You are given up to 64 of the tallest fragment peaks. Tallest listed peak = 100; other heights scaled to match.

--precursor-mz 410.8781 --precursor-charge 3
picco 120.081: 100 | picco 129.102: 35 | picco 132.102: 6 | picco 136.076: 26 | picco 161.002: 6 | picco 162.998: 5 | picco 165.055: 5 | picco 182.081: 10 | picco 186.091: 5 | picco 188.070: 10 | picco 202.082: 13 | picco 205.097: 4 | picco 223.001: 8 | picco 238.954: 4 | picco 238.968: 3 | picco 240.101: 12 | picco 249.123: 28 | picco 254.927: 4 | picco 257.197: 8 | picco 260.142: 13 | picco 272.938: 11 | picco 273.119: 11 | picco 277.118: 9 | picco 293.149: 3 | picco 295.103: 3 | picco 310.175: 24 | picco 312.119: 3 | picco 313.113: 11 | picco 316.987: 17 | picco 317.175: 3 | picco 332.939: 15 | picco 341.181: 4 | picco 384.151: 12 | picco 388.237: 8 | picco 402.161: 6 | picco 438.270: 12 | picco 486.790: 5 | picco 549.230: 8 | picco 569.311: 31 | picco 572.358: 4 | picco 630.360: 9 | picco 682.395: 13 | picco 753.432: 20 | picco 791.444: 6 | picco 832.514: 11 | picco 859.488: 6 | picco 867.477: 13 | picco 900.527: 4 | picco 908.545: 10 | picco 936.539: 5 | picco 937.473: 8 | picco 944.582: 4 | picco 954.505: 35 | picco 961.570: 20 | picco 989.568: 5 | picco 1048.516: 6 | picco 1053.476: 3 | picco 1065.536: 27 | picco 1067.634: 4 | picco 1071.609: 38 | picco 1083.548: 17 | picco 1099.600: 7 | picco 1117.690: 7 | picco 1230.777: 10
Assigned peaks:
- 182.08: y1
- 310.18: y2
- 438.27: y3
- 569.31: y4
- 682.40: y5
- 753.43: y6
- 867.48: y7
- 954.51: y8
- 1083.55: y9
- 277.12: b2
- 549.23: b5
- 293.15: y2-NH3
- 937.47: y8-NH3
- 1065.54: y9-H2O
- 249.12: a2
- 202.08: internal SN
- 257.20: internal KK
- 260.14: internal MK
- 273.12: internal SNA
- 388.24: internal MKK
- 402.16: internal ESNA
- 120.08: F immonium
- 136.08: Y immonium
First choice: FESNAIMKKY - 99%
Elemental formula: C56H87N13O16S
Precursor error: +0.8 ppm
Explained intensity: 56%
Species: Homo sapiens
Precursor neutral mass: 1229.612 Da
Stretches of unproven order: none

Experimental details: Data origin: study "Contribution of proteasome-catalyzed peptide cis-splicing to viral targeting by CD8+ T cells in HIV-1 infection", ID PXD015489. organism=Homo sapiens. Conditions of this sample: strain: C8166; material: T cell line cells; treatment: uninfected; extract: HLA class I-bound peptides (W6/32 immunoprecipitation). The samples were not digested with a protease. Instrument | Orbitrap Fusion Lumos.